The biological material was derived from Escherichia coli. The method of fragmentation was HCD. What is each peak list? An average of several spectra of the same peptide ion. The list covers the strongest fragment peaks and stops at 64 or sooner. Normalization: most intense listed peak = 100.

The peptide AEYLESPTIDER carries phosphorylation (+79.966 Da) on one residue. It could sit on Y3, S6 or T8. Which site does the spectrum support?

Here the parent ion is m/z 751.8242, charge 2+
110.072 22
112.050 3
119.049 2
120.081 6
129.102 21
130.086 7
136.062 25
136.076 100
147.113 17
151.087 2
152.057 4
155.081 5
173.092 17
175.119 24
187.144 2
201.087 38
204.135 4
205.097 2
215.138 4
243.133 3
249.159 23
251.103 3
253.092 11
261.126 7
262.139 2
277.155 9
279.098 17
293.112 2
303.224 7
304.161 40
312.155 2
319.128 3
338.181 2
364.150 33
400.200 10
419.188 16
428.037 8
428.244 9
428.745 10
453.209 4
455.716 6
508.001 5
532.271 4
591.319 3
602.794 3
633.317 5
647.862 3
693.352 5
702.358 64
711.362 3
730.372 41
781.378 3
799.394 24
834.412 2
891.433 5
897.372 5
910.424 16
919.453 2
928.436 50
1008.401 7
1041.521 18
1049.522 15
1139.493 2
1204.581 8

The modification is placed on S6, which gives AEYLES(+79.97)PTIDER. Agreement with y5 at 633.317 and y6 at 730.372 is found for S6 but not for T8. S6 fits b3 at 364.150, y7 at 897.372 and y9 at 1139.493; the alternative, Y3, fails to.

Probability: 99%
Peaks accounted for: 136.076 (imm(Y)); 173.092 (a2); 175.119 (y1); 187.144 (int TI-CO); 201.087 (b2); 215.138 (int TI); 243.133 (int LE); 249.159 (int YL-CO); 277.155 (int YL); 293.112 (int EY); 304.161 (y2); 364.150 (b3); 400.200 (y7-H3PO4^2+); 419.188 (y3); 532.271 (y4); 602.794 (y10-H3PO4^2+); 633.317 (y5); 730.372 (y6); 799.394 (y7-H3PO4); 897.372 (y7); 928.436 (y8-H3PO4); 1008.401 (y8-H2O); 1041.521 (y9-H3PO4); 1139.493 (y9); 1204.581 (y10-H3PO4)